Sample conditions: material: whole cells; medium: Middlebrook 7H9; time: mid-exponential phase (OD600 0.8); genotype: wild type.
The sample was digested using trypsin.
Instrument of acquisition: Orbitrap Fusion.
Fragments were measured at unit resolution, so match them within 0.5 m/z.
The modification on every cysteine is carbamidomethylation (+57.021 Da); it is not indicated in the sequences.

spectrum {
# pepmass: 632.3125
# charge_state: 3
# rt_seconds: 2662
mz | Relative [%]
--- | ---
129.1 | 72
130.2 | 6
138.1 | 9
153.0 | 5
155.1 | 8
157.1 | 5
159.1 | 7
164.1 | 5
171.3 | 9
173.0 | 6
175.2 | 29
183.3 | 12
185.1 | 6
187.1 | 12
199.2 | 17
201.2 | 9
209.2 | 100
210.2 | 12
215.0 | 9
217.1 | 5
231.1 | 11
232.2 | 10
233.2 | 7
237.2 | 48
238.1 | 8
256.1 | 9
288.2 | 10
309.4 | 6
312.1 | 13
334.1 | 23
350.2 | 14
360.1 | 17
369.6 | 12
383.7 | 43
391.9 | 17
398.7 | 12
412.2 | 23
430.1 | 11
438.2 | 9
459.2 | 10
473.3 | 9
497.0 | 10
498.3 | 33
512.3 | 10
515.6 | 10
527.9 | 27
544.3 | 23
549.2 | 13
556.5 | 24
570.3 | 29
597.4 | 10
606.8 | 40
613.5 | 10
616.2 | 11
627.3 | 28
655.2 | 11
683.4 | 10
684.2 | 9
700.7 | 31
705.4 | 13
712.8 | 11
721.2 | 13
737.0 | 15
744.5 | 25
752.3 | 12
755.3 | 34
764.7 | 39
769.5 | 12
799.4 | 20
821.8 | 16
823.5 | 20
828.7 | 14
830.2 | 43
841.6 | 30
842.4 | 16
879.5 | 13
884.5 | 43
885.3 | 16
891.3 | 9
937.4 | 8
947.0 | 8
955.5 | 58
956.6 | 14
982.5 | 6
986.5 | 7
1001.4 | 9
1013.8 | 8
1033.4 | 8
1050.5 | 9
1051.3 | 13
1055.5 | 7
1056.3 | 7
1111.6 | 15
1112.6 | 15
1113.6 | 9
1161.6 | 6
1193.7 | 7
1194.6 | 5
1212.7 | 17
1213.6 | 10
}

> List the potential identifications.
HVMSDITGVAEKEWHR
ID confidence: almost certain, 99%
Also possible: -

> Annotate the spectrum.
a2 (209.2), y7 (955.5), b2 (237.2), y6 (884.5), y14^2+ (830.2), y10^2+ (606.8), y13^2+ (764.7), y5 (755.3), y3 (498.3), y1 (175.2), b5 (570.3), y4 (627.3), y8^2+ (527.9), y9^2+ (556.5), y10 (1212.7), y6 13C (885.3), y9 (1111.6), b3-H2O (350.2), y7 13C (956.6), y12^2+ (721.2), y2 (312.1), y15^2+ (879.5), b6 (683.4), y10 13C (1213.6), y7-H2O (937.4), immonium W (159.1)

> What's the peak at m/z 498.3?
Peak m/z 498.3 -> y3: the last 3 residues (WHR), charge 1+.

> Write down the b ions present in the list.
b2, b5 and b6.

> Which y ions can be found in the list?
y1, y2, y3, y4, y5, y6, y7, y8, y9, y10, y12, y13, y14 and y15.

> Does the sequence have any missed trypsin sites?
1 skipped, after K12.